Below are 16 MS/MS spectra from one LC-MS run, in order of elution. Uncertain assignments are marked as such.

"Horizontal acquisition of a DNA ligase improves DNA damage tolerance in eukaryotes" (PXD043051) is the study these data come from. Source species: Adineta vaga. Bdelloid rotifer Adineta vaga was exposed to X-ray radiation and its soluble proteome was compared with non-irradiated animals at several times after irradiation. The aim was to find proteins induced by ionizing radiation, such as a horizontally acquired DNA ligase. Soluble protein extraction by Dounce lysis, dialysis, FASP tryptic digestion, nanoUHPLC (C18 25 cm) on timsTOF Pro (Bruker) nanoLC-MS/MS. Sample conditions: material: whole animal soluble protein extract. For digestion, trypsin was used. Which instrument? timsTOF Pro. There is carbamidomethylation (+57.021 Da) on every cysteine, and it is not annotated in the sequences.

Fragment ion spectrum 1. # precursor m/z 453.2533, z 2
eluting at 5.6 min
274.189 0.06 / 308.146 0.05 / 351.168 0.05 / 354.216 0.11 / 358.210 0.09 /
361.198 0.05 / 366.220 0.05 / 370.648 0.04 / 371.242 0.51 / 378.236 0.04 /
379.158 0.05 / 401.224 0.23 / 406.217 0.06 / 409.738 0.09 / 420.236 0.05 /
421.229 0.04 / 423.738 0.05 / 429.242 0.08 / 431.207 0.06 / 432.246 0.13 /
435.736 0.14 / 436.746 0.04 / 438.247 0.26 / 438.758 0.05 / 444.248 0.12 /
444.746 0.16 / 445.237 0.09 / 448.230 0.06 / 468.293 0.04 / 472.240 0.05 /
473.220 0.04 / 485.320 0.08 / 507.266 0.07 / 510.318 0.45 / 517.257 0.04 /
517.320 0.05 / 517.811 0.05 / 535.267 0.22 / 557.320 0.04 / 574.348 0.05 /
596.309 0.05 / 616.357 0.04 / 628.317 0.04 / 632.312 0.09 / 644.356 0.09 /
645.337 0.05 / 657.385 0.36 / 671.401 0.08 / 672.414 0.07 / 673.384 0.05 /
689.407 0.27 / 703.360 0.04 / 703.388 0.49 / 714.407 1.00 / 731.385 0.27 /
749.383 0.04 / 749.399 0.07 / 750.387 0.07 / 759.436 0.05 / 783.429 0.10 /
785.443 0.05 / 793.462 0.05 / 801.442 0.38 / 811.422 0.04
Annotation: 274.189 = y2 +VR | 371.242 = y3 +P | 366.220 = y6++ +GFR | 409.738 = y7++ +S | 379.158 = b4 | 535.267 = b5 +R | 632.312 = b6 +P | 731.385 = b7 +V | 354.216 = y3-NH3 | 510.318 = y4-NH3 | 657.385 = y5-NH3 | 714.407 = y6-NH3 | 801.442 = y7-NH3 | 401.224 = y7-NH3++ | 517.257 = b5-H2O | 308.146 = b6-NH3++ | 351.168 = a4 | 507.266 = a5 | 703.388 = a7 | 444.248 = parent-H2O++ | 444.746 = parent-NH3++ | 361.198 = internal-GFR | 448.230 = internal-SGFR
Suggested sequence: SSGFRPVR, probability 0.85

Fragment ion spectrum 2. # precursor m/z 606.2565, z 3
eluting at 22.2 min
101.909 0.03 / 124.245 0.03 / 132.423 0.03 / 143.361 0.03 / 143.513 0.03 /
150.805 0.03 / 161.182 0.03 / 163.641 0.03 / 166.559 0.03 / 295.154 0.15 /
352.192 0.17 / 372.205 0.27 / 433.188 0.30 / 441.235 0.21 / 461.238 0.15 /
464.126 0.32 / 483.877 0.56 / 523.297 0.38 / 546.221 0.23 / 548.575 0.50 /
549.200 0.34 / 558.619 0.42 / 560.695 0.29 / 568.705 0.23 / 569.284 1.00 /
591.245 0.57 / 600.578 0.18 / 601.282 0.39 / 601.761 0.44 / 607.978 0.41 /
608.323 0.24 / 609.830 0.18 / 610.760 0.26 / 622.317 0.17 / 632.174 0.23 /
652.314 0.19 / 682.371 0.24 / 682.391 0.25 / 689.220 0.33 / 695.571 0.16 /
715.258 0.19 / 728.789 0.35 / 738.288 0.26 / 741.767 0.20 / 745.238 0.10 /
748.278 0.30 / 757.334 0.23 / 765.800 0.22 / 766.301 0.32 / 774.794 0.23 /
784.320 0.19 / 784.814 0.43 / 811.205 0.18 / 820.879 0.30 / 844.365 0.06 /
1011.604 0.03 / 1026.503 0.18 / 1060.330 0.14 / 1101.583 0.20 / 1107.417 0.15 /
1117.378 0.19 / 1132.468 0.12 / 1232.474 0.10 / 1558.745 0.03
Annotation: none made
Suggested sequence: unassigned

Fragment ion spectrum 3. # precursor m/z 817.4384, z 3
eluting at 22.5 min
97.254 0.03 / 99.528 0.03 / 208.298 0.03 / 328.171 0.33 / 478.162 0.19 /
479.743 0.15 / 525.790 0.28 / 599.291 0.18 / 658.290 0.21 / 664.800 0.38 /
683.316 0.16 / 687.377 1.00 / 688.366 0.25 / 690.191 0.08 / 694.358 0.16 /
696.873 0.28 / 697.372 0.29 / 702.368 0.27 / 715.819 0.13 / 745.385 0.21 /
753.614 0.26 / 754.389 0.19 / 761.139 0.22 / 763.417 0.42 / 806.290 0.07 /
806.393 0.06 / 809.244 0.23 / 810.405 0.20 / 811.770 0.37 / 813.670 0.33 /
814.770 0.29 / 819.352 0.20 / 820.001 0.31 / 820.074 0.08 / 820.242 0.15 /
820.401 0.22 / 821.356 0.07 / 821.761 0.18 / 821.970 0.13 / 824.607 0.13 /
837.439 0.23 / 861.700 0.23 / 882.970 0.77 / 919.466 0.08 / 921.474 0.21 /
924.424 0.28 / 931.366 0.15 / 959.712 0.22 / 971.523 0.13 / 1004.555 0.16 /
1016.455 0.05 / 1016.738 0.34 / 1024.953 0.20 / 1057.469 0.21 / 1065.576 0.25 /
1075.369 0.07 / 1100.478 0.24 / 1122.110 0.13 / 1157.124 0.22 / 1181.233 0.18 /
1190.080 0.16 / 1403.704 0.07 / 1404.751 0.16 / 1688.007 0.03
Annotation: none made
Suggested sequence: no peptide assigned

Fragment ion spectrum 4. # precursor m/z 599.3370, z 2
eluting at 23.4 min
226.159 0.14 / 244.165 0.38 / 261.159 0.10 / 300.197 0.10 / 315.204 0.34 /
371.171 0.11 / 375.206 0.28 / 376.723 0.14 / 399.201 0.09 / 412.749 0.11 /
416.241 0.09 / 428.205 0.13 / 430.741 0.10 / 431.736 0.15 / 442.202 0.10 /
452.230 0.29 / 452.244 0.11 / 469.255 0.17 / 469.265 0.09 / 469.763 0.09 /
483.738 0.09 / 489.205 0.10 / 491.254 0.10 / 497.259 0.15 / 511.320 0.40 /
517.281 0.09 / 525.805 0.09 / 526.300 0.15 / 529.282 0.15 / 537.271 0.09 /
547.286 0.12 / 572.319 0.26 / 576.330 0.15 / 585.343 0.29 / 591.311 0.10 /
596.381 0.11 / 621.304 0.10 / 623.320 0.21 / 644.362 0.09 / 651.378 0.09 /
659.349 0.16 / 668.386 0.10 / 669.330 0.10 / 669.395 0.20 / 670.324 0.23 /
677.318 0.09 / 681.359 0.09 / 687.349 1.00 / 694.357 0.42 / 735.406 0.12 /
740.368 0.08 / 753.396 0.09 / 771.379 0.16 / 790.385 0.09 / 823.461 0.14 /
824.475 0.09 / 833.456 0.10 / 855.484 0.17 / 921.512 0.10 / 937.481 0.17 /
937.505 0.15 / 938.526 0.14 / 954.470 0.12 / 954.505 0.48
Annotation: none made
Suggested sequence: no reliable match

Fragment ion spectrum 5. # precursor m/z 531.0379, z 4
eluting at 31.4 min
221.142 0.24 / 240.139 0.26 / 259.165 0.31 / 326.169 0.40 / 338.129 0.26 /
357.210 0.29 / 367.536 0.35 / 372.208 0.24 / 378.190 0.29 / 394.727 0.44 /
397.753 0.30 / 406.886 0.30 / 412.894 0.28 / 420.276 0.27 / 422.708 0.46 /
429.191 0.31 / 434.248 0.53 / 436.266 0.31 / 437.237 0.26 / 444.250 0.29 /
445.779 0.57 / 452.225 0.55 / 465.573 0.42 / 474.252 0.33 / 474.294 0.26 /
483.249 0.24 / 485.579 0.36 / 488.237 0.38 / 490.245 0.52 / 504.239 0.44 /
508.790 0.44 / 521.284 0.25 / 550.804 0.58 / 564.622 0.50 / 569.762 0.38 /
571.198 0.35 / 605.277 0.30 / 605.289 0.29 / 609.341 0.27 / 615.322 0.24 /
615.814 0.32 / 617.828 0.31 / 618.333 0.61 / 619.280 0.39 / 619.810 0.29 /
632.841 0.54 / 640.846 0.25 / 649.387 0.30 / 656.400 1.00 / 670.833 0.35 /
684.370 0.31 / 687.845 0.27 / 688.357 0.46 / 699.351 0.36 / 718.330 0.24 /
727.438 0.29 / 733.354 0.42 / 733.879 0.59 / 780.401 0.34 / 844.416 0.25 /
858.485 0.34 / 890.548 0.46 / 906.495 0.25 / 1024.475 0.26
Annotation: 656.400 = y6 | 727.438 = y7 +A | 858.485 = y8 +M | 780.401 = y15++ | 649.387 = b6 | 550.804 = b11++ | 367.536 = b11+++ | 465.573 = b13+++ +YM | 564.622 = b16+++ +APE | 394.727 = b8-NH3++
Suggested sequence: KKPHASVGTHGYMAPEVLAK, probability 0.75

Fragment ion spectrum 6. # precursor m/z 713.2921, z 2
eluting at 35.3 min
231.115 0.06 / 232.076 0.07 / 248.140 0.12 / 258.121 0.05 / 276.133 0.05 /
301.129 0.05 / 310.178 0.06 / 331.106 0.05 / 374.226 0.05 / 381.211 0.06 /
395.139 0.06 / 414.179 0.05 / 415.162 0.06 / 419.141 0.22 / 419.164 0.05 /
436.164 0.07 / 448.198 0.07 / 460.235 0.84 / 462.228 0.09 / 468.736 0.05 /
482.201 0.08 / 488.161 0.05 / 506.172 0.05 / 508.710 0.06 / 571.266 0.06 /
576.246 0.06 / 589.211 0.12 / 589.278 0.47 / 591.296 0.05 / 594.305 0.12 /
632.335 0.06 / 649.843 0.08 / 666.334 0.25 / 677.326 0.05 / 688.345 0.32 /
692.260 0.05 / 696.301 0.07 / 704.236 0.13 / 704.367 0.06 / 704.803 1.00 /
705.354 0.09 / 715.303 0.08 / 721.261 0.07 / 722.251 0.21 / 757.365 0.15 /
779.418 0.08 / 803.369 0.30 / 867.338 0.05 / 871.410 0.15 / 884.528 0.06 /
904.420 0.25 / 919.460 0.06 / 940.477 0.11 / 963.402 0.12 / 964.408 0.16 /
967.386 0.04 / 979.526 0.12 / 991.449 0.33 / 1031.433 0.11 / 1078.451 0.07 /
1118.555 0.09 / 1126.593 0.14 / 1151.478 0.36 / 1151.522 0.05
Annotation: 594.305 = y5 | 757.365 = y6 +Y | 871.410 = y7 +N | 1031.433 = y8 +C | 232.076 = b2 +CA | 395.139 = b3 +Y
Suggested sequence: CAYCNYFNSAR, probability 0.85

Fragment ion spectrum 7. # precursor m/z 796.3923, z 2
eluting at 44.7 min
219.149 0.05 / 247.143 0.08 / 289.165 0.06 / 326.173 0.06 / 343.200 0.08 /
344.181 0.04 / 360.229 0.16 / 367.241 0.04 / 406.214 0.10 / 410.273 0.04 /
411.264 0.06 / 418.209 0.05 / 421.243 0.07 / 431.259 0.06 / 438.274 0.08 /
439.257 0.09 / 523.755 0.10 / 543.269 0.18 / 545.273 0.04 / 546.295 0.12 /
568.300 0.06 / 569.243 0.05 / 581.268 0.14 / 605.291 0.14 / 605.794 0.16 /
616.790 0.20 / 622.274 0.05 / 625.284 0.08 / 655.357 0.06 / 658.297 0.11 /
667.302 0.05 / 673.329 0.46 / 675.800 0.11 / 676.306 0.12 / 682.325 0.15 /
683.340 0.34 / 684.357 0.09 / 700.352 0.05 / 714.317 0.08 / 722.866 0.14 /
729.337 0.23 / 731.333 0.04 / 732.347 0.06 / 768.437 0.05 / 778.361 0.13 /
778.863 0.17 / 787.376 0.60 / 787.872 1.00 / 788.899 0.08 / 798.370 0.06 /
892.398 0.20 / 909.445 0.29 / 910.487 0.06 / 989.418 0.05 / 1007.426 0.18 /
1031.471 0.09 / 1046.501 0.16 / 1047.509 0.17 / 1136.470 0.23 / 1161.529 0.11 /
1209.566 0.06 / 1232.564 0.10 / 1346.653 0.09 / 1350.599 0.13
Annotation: none made
Suggested sequence: no reliable match

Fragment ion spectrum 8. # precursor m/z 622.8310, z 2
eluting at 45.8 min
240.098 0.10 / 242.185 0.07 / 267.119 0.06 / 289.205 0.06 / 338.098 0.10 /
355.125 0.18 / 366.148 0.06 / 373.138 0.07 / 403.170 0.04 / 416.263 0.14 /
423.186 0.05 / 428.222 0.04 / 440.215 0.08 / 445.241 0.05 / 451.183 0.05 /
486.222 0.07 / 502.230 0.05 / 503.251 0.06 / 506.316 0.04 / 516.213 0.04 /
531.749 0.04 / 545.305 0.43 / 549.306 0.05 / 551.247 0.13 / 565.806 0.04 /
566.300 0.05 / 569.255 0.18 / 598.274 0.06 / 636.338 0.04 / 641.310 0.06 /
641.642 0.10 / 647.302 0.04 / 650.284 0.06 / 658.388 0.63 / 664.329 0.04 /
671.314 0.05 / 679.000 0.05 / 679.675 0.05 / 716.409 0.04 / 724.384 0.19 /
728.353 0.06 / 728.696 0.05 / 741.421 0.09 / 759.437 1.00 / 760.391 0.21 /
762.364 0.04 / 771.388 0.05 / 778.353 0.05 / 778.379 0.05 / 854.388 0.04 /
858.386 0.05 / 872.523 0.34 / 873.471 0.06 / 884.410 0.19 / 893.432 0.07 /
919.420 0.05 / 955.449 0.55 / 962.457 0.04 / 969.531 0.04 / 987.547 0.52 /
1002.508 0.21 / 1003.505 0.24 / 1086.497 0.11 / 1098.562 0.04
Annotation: 416.263 = y3 +QLR | 545.305 = y4 +E | 658.388 = y5 +L | 759.437 = y6 +T | 872.523 = y7 +L | 987.547 = y8 +D | 373.138 = b3 +EQD | 486.222 = b4 +L | 741.421 = y6-H2O | 969.531 = y8-H2O | 549.306 = y9-H2O++ | 240.098 = b2-H2O | 355.125 = b3-H2O | 569.255 = b5-H2O
Suggested sequence: EQDLTLEQLR, probability 0.98

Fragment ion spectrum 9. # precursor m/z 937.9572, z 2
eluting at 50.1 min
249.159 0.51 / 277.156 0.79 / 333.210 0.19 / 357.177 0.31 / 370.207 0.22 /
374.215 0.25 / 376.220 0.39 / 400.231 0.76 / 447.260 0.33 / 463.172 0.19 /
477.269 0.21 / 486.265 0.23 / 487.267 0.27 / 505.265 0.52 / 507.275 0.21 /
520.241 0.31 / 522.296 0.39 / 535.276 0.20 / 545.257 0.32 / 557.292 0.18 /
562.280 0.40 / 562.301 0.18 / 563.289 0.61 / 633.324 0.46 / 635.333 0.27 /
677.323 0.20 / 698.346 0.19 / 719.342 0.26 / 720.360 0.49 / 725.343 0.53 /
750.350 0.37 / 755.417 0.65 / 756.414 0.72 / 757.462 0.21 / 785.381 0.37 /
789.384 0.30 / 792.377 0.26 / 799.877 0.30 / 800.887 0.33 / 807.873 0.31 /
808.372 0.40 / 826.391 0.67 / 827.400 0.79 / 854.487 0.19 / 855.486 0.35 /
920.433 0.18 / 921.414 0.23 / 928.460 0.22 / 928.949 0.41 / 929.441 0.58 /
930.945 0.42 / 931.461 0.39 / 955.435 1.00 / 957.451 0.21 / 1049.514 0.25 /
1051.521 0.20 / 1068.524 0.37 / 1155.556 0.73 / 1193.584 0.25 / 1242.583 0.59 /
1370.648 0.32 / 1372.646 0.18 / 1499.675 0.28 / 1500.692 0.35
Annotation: 486.265 = y4 | 698.346 = y6 +PD | 785.381 = y7 +S | 370.207 = b3 +LQQ | 792.377 = b6 +YMQ | 1193.584 = y11-H2O | 808.372 = y14-H2O++ | 1372.646 = b12-NH3 | 928.949 = parent-H2O++ | 929.441 = parent-NH3++
Suggested sequence: LQQYMQGIQSPDPDVR, probability 0.50

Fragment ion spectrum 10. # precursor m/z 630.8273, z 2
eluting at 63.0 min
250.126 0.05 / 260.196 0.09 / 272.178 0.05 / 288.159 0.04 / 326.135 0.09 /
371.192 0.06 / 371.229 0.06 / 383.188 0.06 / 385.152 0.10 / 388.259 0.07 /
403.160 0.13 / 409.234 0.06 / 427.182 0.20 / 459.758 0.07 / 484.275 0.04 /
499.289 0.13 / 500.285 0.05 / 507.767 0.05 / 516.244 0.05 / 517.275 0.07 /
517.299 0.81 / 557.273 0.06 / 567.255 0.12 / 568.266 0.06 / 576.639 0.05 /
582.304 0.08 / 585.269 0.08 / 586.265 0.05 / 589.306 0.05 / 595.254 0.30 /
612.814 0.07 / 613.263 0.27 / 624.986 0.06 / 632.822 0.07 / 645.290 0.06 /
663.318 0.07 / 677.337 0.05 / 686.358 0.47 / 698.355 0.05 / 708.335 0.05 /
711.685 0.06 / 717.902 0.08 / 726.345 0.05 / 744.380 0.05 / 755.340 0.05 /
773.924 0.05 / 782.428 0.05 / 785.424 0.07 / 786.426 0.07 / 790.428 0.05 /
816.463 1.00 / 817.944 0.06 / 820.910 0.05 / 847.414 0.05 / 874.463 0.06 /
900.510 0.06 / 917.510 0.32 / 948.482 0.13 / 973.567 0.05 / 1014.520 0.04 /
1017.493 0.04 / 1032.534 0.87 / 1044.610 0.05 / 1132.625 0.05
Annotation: 260.196 = y2 +LK | 388.259 = y3 +Q | 517.299 = y4 +E | 816.463 = y6 +WI | 917.510 = y7 +T | 1032.534 = y8 +D | 371.229 = y3-NH3 | 499.289 = y4-H2O | 1014.520 = y8-H2O | 507.767 = y8-H2O++ | 326.135 = b3-H2O | 427.182 = b4-H2O | 613.263 = b5-H2O | 726.345 = b6-H2O | 371.192 = internal-IEQ | 385.152 = internal-DTW-H2O | 403.160 = internal-DTW | 484.275 = internal-IEQL | 516.244 = internal-DTWI | 557.273 = internal-WIEQ
Suggested sequence: EVDTWIEQLK, probability 0.98

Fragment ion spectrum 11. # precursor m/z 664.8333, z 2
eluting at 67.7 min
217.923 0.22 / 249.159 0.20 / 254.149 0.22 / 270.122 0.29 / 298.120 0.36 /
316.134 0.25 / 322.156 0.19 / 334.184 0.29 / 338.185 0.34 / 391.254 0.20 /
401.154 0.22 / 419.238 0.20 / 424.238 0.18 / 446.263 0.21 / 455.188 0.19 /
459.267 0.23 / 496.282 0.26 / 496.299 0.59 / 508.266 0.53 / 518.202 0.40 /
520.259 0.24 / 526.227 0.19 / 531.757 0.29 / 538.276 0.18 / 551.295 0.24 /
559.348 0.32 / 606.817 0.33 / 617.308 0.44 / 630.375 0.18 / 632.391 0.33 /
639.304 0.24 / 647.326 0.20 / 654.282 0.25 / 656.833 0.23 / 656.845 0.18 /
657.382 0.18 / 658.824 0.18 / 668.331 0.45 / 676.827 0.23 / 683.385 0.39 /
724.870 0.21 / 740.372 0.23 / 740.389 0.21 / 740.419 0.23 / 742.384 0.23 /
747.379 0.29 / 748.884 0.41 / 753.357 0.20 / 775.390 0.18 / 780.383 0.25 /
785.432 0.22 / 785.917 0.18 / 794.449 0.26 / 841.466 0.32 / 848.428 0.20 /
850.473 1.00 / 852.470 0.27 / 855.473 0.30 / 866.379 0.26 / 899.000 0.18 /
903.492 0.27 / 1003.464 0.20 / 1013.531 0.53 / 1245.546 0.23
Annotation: 446.263 = y4 | 559.348 = y5 +L | 630.375 = y6 +A | 850.473 = y8 +GY | 1013.531 = y9 +Y | 316.134 = b2 +EW | 298.120 = b2-H2O | 518.202 = b4-H2O
Suggested sequence: EWYGYALIDAK, probability 0.85

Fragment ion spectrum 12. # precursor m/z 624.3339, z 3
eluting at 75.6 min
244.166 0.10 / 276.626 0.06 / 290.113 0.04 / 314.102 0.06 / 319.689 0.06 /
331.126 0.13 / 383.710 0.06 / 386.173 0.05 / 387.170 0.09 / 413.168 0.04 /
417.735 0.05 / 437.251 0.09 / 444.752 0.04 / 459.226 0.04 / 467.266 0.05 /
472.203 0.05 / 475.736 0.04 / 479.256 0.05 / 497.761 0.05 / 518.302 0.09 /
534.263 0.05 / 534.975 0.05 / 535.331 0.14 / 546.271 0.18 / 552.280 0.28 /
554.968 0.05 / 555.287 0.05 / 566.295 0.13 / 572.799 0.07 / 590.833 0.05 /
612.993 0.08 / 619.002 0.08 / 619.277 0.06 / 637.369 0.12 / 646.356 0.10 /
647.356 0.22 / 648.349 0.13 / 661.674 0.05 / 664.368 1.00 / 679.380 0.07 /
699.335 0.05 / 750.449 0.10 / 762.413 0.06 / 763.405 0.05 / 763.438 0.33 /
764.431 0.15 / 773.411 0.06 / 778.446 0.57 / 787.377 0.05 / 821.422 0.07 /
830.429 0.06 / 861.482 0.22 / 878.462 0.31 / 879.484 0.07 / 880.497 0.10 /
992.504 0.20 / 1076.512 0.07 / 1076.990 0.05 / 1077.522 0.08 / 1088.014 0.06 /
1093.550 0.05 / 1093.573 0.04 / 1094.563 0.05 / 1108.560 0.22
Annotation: none made
Suggested sequence: none found

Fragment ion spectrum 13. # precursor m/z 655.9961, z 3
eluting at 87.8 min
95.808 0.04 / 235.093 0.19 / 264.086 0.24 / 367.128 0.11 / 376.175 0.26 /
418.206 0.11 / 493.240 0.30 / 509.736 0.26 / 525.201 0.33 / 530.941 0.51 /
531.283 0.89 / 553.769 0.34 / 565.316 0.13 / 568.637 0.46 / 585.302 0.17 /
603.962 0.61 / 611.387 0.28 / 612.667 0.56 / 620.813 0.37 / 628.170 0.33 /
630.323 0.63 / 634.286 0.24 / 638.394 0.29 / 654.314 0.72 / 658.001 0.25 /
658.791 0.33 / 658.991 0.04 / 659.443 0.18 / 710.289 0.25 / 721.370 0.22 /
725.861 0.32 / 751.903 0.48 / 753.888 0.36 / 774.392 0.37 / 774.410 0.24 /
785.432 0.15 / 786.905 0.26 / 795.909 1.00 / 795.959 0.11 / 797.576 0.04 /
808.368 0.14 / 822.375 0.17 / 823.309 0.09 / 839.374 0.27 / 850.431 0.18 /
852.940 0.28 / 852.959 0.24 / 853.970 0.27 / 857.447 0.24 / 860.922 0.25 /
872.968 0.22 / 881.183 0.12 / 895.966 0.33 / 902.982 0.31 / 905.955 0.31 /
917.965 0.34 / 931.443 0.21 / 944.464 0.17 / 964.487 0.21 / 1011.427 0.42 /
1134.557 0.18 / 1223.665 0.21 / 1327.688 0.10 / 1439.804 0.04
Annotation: none made
Suggested sequence: unassigned

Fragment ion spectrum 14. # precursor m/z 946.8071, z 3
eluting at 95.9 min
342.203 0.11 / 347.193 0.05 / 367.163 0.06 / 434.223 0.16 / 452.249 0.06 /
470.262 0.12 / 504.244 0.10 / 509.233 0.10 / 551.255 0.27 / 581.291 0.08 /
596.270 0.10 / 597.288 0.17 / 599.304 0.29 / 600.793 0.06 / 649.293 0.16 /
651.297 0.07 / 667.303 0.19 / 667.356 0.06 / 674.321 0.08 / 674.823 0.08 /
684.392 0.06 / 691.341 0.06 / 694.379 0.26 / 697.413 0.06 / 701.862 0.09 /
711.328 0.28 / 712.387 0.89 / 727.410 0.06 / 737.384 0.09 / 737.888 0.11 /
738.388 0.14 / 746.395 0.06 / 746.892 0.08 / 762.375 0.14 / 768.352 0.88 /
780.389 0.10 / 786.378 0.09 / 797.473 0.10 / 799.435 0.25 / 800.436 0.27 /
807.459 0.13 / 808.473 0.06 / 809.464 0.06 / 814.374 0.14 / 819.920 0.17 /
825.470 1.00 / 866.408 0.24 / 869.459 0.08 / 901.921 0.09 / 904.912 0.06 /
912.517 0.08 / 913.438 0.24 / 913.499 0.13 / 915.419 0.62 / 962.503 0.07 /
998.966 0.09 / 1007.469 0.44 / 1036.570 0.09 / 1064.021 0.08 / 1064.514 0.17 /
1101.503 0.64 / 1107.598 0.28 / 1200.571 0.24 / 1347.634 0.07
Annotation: none made
Suggested sequence: no confident match

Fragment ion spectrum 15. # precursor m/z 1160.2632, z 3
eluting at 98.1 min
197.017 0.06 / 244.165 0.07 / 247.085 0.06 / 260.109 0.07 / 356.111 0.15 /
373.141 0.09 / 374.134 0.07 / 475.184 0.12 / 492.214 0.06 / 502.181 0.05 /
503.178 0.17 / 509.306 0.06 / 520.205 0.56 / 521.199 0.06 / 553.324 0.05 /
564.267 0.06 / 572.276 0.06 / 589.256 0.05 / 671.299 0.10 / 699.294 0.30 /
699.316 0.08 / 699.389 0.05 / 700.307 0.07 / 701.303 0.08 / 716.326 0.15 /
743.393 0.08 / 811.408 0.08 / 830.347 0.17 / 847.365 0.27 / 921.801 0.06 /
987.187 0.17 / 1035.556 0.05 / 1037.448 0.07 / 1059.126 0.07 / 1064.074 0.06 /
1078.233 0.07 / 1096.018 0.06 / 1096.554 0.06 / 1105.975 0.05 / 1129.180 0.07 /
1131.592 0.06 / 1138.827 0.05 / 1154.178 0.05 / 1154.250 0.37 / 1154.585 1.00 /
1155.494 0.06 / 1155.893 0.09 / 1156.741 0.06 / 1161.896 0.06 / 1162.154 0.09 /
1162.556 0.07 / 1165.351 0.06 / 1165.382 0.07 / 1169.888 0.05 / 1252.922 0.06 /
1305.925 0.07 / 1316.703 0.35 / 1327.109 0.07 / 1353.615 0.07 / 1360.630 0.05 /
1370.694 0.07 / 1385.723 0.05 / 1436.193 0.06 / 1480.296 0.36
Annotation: none made
Suggested sequence: unassigned

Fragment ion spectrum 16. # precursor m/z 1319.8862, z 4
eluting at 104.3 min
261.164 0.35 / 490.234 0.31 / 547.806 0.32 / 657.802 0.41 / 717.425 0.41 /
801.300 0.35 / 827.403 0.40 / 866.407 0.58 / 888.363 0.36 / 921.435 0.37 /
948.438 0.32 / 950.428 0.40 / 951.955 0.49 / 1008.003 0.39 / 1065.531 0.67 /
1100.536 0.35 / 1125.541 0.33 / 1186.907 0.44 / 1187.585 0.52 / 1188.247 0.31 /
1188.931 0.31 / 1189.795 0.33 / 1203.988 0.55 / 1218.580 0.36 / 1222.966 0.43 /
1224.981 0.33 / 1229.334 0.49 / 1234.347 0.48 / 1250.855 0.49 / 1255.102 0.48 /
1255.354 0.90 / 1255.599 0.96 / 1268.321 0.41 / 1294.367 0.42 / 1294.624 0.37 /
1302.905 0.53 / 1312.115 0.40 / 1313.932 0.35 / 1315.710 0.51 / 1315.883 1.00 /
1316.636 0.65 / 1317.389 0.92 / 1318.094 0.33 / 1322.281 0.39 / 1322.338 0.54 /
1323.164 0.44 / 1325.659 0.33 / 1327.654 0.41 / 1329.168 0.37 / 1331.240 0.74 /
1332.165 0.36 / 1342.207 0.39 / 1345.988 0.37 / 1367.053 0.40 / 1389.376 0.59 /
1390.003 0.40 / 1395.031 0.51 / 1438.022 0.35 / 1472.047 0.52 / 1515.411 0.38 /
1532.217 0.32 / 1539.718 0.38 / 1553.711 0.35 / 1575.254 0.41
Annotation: none made
Suggested sequence: not identified